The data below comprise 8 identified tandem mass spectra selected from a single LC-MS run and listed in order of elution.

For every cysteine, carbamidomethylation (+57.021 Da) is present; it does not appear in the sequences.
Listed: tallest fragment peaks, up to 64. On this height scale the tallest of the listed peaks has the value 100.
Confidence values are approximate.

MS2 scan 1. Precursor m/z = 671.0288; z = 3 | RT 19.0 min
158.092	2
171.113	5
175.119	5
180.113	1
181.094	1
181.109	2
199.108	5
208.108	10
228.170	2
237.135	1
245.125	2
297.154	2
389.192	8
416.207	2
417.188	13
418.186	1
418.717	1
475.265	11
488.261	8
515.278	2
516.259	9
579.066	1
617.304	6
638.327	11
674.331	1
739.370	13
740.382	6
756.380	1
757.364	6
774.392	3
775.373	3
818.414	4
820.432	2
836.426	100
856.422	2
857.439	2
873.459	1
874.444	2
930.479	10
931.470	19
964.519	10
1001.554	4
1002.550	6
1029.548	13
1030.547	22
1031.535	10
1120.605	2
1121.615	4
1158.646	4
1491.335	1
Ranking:
#1 QPAHVTGTVGVKPTYGGVSR [0.90]
Fragment matches:
m/z 158.09: y1-NH3
m/z 171.11: int(PT-CO)
m/z 175.12: y1
m/z 199.11: int(PT)
m/z 208.11: b2-H2O
m/z 228.17: int(VK)
m/z 237.14: int(HV)
m/z 245.13: y2-NH3
m/z 297.15: b3
m/z 416.21: b4-H2O
m/z 417.19: b4-NH3
m/z 418.72: y8++
m/z 475.27: y5
m/z 515.28: b5-H2O
m/z 516.26: b5-NH3
m/z 617.30: b6-NH3
m/z 638.33: y6
m/z 674.33: b7-NH3
m/z 739.37: y7
m/z 774.39: b8-H2O
m/z 775.37: b8-NH3
m/z 818.41: y8-H2O
m/z 836.43: y8
m/z 873.46: b9-H2O
m/z 874.44: b9-NH3
m/z 930.48: b10-H2O
m/z 931.47: b10-NH3
m/z 964.52: y9
m/z 1029.55: b11-H2O
m/z 1030.55: b11-NH3
m/z 1120.61: y11
m/z 1158.65: b12-NH3

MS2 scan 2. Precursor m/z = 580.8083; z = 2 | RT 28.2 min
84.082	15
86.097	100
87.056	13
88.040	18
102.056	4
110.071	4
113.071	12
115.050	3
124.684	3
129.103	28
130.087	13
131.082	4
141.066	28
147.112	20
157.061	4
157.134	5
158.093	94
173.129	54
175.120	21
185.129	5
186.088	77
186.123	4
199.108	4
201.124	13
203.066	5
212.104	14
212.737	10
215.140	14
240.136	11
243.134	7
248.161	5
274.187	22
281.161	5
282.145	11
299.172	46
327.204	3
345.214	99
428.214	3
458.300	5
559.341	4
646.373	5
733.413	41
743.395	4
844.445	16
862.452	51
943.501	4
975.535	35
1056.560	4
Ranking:
#1 NALESSTLPTK [0.90]
Fragment matches:
m/z 84.08: imm(K-NH3)
m/z 86.10: imm(L/I)
m/z 87.06: a1
m/z 102.06: imm(E)
m/z 129.10: y1-H2O
m/z 130.09: y1-NH3
m/z 147.11: y1
m/z 157.13: int(AL-CO)
m/z 158.09: a2
m/z 185.13: int(AL)
m/z 186.09: b2
m/z 199.11: int(PT)
m/z 215.14: int(TL)
m/z 243.13: int(LE)
m/z 248.16: y2
m/z 281.16: b3-H2O
m/z 282.15: b3-NH3
m/z 299.17: b3
m/z 327.20: y3-H2O
m/z 345.21: y3
m/z 428.21: b4
m/z 458.30: y4
m/z 559.34: y5
m/z 646.37: y6
m/z 733.41: y7
m/z 844.45: y8-H2O
m/z 862.45: y8
m/z 975.54: y9

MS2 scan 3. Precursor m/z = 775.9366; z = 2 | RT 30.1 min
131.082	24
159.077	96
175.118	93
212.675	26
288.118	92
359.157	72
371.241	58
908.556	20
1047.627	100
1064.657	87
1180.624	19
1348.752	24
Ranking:
#1 SAEAQPEVIVRPVR [0.90]
Fragment matches:
m/z 131.08: a2
m/z 159.08: b2
m/z 175.12: y1
m/z 288.12: b3
m/z 359.16: b4
m/z 371.24: y3
m/z 1047.63: y9-NH3
m/z 1064.66: y9
m/z 1180.62: b11

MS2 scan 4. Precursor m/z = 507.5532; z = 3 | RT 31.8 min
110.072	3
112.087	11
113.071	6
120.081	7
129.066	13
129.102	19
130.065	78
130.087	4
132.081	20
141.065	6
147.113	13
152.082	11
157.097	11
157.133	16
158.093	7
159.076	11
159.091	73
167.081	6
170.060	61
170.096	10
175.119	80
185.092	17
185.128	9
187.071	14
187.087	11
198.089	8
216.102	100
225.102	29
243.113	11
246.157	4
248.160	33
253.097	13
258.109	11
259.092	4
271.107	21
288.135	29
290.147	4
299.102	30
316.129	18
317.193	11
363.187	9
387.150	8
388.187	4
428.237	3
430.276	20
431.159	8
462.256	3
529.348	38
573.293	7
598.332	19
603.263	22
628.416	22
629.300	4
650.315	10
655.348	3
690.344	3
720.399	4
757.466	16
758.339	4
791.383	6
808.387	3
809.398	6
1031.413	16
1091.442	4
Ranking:
#1 WEPSMDEAERDR [0.90]
Fragment matches:
m/z 112.09: imm(R-NH3)
m/z 158.09: y1-NH3
m/z 159.09: imm(W)
m/z 175.12: y1
m/z 288.14: a2
m/z 290.15: y2
m/z 316.13: b2
m/z 388.19: y6++
m/z 428.24: y3-H2O
m/z 431.16: int(PSMD)
m/z 603.26: y10++
m/z 629.30: y5-NH3
m/z 758.34: y6-NH3
m/z 1091.44: y9-NH3
Looks chimeric with: ALREQLGTGMVDTK, charge 3, m/z 506.94; its peaks: y1 147.11, b2 185.13, y2 248.16, y3 363.19, y4 462.26, b5 598.33, y6 650.32, y8 808.39

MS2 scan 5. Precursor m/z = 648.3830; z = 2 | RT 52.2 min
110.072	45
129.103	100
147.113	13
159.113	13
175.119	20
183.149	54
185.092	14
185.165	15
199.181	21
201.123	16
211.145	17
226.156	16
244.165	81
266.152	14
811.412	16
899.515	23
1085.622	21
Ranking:
#1 LPSVEGLDLKPK [0.90]
Fragment matches:
m/z 129.10: y1-H2O
m/z 147.11: y1
m/z 183.15: a2
m/z 185.09: int(PS)
m/z 211.15: b2
m/z 226.16: y2-H2O
m/z 244.17: y2
m/z 811.41: b8
m/z 899.52: y8
m/z 1085.62: y10

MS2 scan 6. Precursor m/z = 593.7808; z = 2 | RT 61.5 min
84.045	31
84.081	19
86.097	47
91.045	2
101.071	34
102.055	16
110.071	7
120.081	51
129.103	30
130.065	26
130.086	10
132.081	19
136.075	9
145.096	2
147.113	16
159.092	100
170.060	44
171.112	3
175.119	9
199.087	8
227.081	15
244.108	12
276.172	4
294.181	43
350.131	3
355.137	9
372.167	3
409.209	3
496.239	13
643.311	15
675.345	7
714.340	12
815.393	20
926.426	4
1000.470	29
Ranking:
#1 WGQTAFSDFK [0.99]
Fragment matches:
m/z 84.05: imm(Q-NH3)
m/z 84.08: imm(K-NH3)
m/z 101.07: imm(Q)
m/z 120.08: imm(F)
m/z 129.10: y1-H2O
m/z 130.09: y1-NH3
m/z 147.11: y1
m/z 159.09: imm(W)
m/z 244.11: b2
m/z 276.17: y2-H2O
m/z 294.18: y2
m/z 355.14: b3-NH3
m/z 372.17: b3
m/z 409.21: y3
m/z 496.24: y4
m/z 643.31: y5
m/z 714.34: y6
m/z 815.39: y7
m/z 926.43: y8-NH3
m/z 1000.47: y9

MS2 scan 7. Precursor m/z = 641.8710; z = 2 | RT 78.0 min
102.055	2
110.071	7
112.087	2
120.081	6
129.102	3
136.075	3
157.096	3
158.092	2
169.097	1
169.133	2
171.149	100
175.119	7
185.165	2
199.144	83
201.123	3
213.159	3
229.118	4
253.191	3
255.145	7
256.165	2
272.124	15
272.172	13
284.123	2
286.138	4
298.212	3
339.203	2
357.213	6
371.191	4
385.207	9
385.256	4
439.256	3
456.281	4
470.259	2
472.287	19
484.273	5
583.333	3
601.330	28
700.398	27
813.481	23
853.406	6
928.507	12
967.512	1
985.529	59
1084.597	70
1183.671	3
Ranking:
#1 VVVGDLVESLPR [0.99]
Fragment matches:
m/z 102.06: imm(E)
m/z 112.09: imm(R-NH3)
m/z 129.10: int(VG-CO)
m/z 157.10: int(VG)
m/z 158.09: y1-NH3
m/z 171.15: a2
m/z 175.12: y1
m/z 185.17: int(LV-CO)
m/z 199.14: b2
m/z 201.12: int(SL)
m/z 213.16: int(LV)
m/z 229.12: int(DL)
m/z 255.15: y2-NH3
m/z 256.17: int(VVG)
m/z 272.12: int(VGD)
m/z 272.17: y2
m/z 286.14: int(GDL)
m/z 298.21: b3
m/z 371.19: int(VVGD)
m/z 385.21: int(VGDL)
m/z 385.26: y3
m/z 470.26: b5
m/z 472.29: y4
m/z 583.33: y11-H2O++
m/z 601.33: y5
m/z 700.40: y6
m/z 813.48: y7
m/z 928.51: y8
m/z 967.51: y9-H2O
m/z 985.53: y9
m/z 1084.60: y10
m/z 1183.67: y11

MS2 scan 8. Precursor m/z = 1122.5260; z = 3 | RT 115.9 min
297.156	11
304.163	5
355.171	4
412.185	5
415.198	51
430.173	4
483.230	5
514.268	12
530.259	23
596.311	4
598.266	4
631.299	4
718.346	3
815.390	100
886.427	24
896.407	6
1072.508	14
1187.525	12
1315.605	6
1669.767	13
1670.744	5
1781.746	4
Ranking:
#1 DLWVPAQDALNADGETPAWQDWAPSTPEER [0.90]
Fragment matches:
m/z 297.16: int(PAQ)
m/z 304.16: y2
m/z 412.19: int(PAQD)
m/z 415.20: b3
m/z 430.17: int(WQD)
m/z 514.27: b4
m/z 530.26: y4
m/z 598.27: int(PAWQD)
m/z 631.30: y5
m/z 718.35: y6
m/z 815.39: y7
m/z 886.43: y8
m/z 1072.51: y9
m/z 1187.53: y10
m/z 1315.61: y11
m/z 1669.77: y14

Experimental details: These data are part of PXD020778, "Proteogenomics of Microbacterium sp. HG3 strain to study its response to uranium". Sample species: Microbacterium sp. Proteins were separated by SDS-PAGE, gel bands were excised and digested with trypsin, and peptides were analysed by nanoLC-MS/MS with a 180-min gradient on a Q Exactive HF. The sample: strain: HG3. Digested with trypsin. Instrument of acquisition: Q Exactive HF.